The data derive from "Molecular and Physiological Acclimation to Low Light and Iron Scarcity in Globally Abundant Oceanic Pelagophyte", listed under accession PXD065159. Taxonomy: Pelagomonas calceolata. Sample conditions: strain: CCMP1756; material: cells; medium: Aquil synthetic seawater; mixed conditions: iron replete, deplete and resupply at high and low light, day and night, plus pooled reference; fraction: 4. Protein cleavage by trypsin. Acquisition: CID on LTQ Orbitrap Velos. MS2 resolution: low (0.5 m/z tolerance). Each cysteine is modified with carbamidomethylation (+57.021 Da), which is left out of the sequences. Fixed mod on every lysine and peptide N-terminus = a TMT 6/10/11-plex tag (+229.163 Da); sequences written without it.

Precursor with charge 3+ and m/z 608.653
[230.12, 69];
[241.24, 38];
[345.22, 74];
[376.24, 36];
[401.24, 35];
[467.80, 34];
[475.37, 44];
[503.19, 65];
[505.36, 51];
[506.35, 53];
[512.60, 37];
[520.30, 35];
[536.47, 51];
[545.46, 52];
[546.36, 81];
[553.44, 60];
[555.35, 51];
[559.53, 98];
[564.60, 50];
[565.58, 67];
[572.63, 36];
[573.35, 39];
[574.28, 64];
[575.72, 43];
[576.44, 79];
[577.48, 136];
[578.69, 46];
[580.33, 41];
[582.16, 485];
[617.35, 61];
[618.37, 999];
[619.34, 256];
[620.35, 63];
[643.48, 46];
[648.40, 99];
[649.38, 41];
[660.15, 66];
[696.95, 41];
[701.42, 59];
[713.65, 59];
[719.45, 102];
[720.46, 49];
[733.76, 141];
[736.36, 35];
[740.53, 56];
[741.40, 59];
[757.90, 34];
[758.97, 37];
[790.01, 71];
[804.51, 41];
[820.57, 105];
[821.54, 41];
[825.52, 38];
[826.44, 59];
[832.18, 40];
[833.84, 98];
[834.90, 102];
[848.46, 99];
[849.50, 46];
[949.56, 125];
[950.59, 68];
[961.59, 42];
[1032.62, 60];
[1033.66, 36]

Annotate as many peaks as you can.
y4 at 506.35; y5 at 577.48; y6 at 648.40; y8 at 820.57; y9 at 949.56; y14^2 at 740.53; b1 at 345.22; b4 at 618.37; b12^2 at 733.76; b13^2 at 790.01; b14^2 at 825.52; b5-18 at 701.42; y7 or b5 at 719.45; b4 iso1 at 619.34; y6 iso1 at 649.38; y8 iso1 at 821.54; y9 iso1 at 950.59

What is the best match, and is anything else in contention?
DTGDTRETAAAFIAR
Confidence: very strong
Alternatives: none

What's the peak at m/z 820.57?
At m/z 820.57 the ion is y8, which denotes the last 8 residues (TAAAFIAR), charge 1+.

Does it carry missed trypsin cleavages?
1 skipped, after R6.